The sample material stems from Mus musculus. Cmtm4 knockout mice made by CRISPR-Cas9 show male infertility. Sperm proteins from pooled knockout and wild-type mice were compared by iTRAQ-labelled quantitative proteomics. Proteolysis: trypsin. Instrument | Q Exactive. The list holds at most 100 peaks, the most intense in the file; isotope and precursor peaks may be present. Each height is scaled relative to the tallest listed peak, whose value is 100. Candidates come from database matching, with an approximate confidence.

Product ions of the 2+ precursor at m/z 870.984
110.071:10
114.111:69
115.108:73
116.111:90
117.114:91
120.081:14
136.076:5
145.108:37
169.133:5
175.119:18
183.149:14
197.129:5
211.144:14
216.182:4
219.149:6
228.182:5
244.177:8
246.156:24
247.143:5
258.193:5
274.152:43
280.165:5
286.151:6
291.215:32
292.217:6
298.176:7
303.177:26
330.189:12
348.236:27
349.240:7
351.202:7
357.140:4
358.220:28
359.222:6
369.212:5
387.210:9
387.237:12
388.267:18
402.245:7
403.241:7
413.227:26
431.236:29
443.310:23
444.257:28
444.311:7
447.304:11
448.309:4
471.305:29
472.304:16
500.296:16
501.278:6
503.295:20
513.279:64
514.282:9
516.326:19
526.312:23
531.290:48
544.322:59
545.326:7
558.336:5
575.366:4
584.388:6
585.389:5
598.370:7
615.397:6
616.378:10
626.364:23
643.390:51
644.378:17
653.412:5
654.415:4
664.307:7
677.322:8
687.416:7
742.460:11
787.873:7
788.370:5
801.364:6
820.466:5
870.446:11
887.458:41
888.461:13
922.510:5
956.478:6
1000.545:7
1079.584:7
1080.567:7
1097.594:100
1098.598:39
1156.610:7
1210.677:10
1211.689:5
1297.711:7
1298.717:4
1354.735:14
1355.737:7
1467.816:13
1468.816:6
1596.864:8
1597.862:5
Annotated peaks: 175.119 (y1 +R) | 303.177 (y2 +Q) | 677.322 (y6) | 887.458 (y8 +PL) | 1000.545 (y9 +L) | 1097.594 (y10 +P) | 1210.677 (y11 +L) | 1297.711 (y12 +S) | 1354.735 (y13 +G) | 1467.816 (y14 +L) | 274.152 (b1 +[iTRAQ4plex]-E) | 387.237 (b2 +L) | 444.257 (b3 +G) | 531.290 (b4 +S) | 644.378 (b5 +L) | 286.151 (y2-17) | 1079.584 (y10-18) | 1080.567 (y10-17) | 513.279 (b4-18) | 626.364 (b5-18) | 246.156 (a1) | 503.295 (a4) | 616.378 (a5) | 183.149 (internal LP-28) | 211.144 (internal LP) | 280.165 (internal SLP-18) | 298.176 (internal SLP) | 369.212 (internal PLSA) | 145.108 (cleaved tag) | 114.111 (reporter) | 115.108 (reporter) | 116.111 (reporter) | 117.114 (reporter) | 514.282 (b4-18 13C) | 888.461 (y8 13C) | 1098.598 (y10 13C) | 1211.689 (y11 13C) | 1298.717 (y12 13C) | 1355.737 (y13 13C) | 1468.816 (y14 13C)
Sequence: [iTRAQ4plex]-ELGSLPLPLSASEQR (confident)
Theoretical neutral mass: 1739.9539 Da | Bond coverage: 10 of 14 | Protein: Syntaxin-12 (Stx12, Q9ER00) | Residues: 83-97 | Measured neutral mass: 1739.953 Da | Order not shown by the fragments: P8-L9, S10-E13